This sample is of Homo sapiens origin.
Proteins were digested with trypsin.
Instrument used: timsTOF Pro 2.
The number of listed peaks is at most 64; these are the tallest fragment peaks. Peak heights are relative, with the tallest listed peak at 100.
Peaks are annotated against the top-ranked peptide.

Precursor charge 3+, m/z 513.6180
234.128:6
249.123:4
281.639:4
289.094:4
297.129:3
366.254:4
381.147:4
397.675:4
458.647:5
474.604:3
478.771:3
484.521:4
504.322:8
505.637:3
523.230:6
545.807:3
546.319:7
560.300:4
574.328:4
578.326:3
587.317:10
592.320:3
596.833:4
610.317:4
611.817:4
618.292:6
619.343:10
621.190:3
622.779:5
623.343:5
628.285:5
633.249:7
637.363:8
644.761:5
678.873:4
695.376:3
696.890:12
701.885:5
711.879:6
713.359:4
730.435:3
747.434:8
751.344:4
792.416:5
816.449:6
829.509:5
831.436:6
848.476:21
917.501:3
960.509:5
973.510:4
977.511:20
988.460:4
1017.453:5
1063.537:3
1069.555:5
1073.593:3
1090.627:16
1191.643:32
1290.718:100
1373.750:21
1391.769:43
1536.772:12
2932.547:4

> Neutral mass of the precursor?
1537.832 Da, the result of (m/z minus 1.00728) times 3.

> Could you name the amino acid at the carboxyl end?
K, that is, lysine.

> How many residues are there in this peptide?
Number of residues: 13.

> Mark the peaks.
ion	m/z
y4+	504.322
y5+ +D	619.343
y6+ +K	747.434
y7+ +T	848.476
y8+ +E	977.511
y9+ +L	1090.627
y9++	545.807
y10+ +T	1191.643
y11+ +V	1290.718
y12+ +T	1391.769
b2+ +FT	249.123
b7+	792.416
y8-NH3+	960.509
y9-NH3+	1073.593
y10-H2O++	587.317
y11-NH3++	637.363
y12-H2O+	1373.750

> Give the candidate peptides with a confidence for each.
FTVTLETKDKTQK
Reliability: 99%
Also possible: none found

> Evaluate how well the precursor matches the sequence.
theoretical_mz=513.6190; error=-1.9 ppm.

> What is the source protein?
Alpha-2-macroglobulin-like protein 1 (A2ML1, A8K2U0), residues 52 to 64.

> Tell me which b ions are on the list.
b2 and b7.

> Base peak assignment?
The peak at m/z 1290.718 comes from y11+, that is, the last 11 residues (VTLETKDKTQK), charge 1+.